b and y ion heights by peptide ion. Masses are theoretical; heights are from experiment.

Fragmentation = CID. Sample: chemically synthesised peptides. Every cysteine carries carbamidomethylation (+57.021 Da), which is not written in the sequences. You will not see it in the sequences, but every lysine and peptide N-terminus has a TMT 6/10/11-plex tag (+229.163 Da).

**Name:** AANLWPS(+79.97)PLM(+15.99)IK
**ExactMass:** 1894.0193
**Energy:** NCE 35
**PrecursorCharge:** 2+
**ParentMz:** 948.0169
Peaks
301.207   4 (b1+),
372.244   3 (b2+),
376.276   14 (y1+),
486.287   12 (b3+),
489.360   7 (y2+),
555.795   2 (y7++),
599.371   37 (b4+),
636.395   5 (y3+),
648.835   1 (y8++),
749.479   4 (y4+),
762.398   3 (y10++),
785.451   100 (b5+),
797.917   2 (y11++),
846.532   42 (y5+),
882.503   5 (b6+),
1013.530   20 (y6+),
1110.583   41 (y7+),
1146.555   1 (b8+),
1259.639   3 (b9+),
1296.662   4 (y8+),
1406.674   3 (b10+),
1409.747   1 (y9+),
1519.758   5 (b11+),
1523.789   1 (y10+)
END

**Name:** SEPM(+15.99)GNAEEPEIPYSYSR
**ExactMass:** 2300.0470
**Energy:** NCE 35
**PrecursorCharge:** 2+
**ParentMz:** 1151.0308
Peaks
446.245   25 (b2+),
772.362   75 (y6+),
885.446   33 (y7+),
1061.477   17 (b8+),
1111.542   100 (y9+),
1190.520   42 (b9+),
1240.584   25 (y10+),
1369.627   8 (y11+),
1416.615   17 (b11+),
1440.664   8 (y12+),
1529.699   42 (b12+),
1855.817   25 (y16+)
END

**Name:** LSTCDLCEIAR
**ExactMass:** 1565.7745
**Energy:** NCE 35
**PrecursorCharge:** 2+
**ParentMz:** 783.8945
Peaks
343.254   26 (b1+),
359.240   15 (y3+),
430.286   14 (b2+),
488.283   4 (y4+),
531.334   8 (b3+),
648.313   5 (y5+),
691.365   4 (b4+),
761.397   100 (y6+),
806.392   86 (b5+),
876.424   8 (y7+),
919.476   9 (b6+),
1036.455   6 (y8+),
1079.506   5 (b7+),
1137.503   4 (y9+),
1208.549   10 (b8+),
1224.535   14 (y10+),
1321.633   4 (b9+),
1392.670   5 (b10+)
END

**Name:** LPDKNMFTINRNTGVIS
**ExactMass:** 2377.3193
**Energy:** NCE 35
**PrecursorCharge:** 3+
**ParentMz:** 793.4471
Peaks
343.254   22 (b1+),
456.800   3 (b4++),
513.821   10 (b5++),
555.334   41 (b3+),
579.341   15 (b6++),
652.875   12 (b7++),
703.399   8 (b8++),
746.416   3 (y7+),
759.941   15 (b9++),
816.963   5 (b10++),
860.458   22 (y8+),
895.013   10 (b11++),
912.592   97 (b4+),
952.035   7 (b12++),
970.017   2 (y15++),
973.543   7 (y9+),
1002.559   8 (b13++),
1018.543   100 (y16++),
1031.069   27 (b14++),
1074.590   17 (y10+),
1080.604   68 (b15++),
1137.146   3 (b16++),
1221.659   7 (y11+),
1352.699   2 (y12+)
END

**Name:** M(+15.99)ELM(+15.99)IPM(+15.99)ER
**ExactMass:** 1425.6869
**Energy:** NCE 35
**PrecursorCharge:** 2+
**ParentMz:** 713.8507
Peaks
506.248   100 (b2+),
548.250   50 (y4+),
661.334   50 (y5+),
879.452   100 (b5+),
921.453   50 (y7+)
END

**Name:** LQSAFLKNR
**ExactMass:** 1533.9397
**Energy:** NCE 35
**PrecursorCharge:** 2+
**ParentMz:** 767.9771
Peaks
289.162   5 (y2+),
343.254   77 (b1+),
453.790   2 (y5++),
471.313   73 (b2+),
489.308   2 (y6++),
532.824   5 (y7++),
558.345   39 (b3+),
596.854   12 (y8++),
623.900   34 (b7++),
629.382   46 (b4+),
646.420   39 (y3+),
680.921   64 (b8++),
776.450   30 (b5+),
889.534   30 (b6+),
906.572   48 (y5+),
977.609   54 (y6+),
1064.641   93 (y7+),
1192.700   100 (y8+),
1246.792   14 (b7+),
1360.835   69 (b8+)
END

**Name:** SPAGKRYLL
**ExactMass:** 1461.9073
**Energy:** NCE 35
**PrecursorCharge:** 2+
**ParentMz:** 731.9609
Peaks
317.202   44 (b1+),
414.255   2 (b2+),
450.289   3 (b5++),
485.292   8 (b3+),
489.819   3 (y6++),
528.340   47 (b6++),
542.314   2 (b4+),
564.350   7 (y4+),
573.863   82 (y8++),
609.872   46 (b7++),
666.414   95 (b8++),
899.571   4 (b5+),
921.608   3 (y5+),
978.630   16 (y6+),
1049.667   5 (y7+),
1146.720   100 (y8+)
END

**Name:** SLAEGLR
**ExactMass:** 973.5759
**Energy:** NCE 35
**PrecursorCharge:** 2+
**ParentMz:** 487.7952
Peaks
175.119   28 (y1+),
288.203   2 (y2+),
317.202   12 (b1+),
345.224   89 (y3+),
430.286   20 (b2+),
501.323   26 (b3+),
545.304   10 (y5+),
630.366   100 (b4+),
658.388   14 (y6+),
687.387   59 (b5+),
800.472   41 (b6+)
END

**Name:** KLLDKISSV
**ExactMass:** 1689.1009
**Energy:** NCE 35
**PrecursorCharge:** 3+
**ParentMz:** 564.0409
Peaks
294.218   9 (b1++),
350.760   13 (b2++),
407.302   17 (b3++),
464.815   100 (b4++),
495.805   44 (y7++),
552.347   10 (y8++),
587.428   2 (b1+),
643.444   7 (b5++),
699.986   8 (b6++),
700.512   4 (b2+),
743.502   3 (b7++),
762.492   34 (y5+),
787.018   1 (b8++),
877.519   10 (y6+),
928.623   4 (b4+),
990.603   3 (y7+),
1103.687   3 (y8+)
END

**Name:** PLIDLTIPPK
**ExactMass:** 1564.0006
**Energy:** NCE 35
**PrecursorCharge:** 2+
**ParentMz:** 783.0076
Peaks
376.276   47 (y1+),
440.307   11 (b2+),
473.328   10 (y2+),
553.391   13 (b3+),
570.381   100 (y3+),
668.418   52 (b4+),
683.465   11 (y4+),
882.550   30 (b6+),
897.597   17 (y6+),
995.634   33 (b7+),
1012.624   8 (y7+),
1092.687   2 (b8+),
1125.708   2 (y8+)
END

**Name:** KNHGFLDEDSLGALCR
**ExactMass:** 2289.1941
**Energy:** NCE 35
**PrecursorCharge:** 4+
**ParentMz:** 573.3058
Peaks
175.119   4 (y1+),
224.620   1 (y3++),
260.139   1 (y4++),
288.650   8 (y5++),
335.150   16 (y2+),
345.192   8 (y6++),
385.906   2 (b6+++),
388.708   4 (y7++),
419.769   2 (b3++),
424.248   9 (b7+++),
446.221   1 (y8++),
448.234   39 (y3+),
467.263   10 (b8+++),
505.605   22 (b9+++),
519.271   25 (y4+),
521.814   5 (b5++),
530.584   2 (y14+++),
534.616   44 (b10+++),
576.292   4 (y5+),
578.356   10 (b6++),
591.318   40 (b12+++),
614.997   100 (b13+++),
635.869   8 (b7++),
652.691   18 (b14+++),
689.376   11 (y6+),
700.390   12 (b8++),
701.471   2 (b2+),
706.035   14 (b15+++),
757.904   18 (b9++),
776.408   4 (y7+),
795.372   1 (y14++),
801.420   84 (b10++),
857.962   15 (b11++),
886.473   8 (b12++),
891.435   1 (y8+),
921.991   8 (b13++)
END